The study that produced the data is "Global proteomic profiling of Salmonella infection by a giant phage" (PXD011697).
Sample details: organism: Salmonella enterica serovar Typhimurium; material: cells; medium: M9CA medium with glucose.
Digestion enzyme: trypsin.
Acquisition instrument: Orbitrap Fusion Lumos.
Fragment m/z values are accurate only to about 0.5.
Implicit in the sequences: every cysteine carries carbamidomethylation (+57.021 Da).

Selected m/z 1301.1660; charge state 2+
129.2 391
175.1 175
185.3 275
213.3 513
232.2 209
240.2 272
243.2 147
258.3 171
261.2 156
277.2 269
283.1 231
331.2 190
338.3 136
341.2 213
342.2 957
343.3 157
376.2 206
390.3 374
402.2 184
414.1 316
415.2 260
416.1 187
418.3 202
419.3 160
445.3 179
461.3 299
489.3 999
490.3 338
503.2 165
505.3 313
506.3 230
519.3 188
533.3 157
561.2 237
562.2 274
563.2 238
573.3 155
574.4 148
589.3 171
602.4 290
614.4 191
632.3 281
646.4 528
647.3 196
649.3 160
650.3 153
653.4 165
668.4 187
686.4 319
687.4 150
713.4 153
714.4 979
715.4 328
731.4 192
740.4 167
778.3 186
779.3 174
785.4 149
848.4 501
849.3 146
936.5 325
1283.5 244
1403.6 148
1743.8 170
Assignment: IVEFIEKPDQPQTLDSDLMAVGR - 65%; else IVEFIEKPNEPQTLDSDLMAVGR - 25%
More than one peptide fits the precursor and some of the fragments.
Precursor neutral mass: 2600.317 Da
Peak labels, assuming the first: 489.3 b4; 342.2 b3; 646.4 y6; 213.3 b2; 848.4 y8; 490.3 b4 13C; 461.3 a4; 602.4 b5; 185.3 a2; 232.2 y2; 647.3 y6 13C; 731.4 b6; 331.2 y3; 402.2 y4; 175.1 y1; 589.3 y11^2; 653.4 y12^2; 533.3 y5; 713.4 b6-H2O; 849.3 y8 13C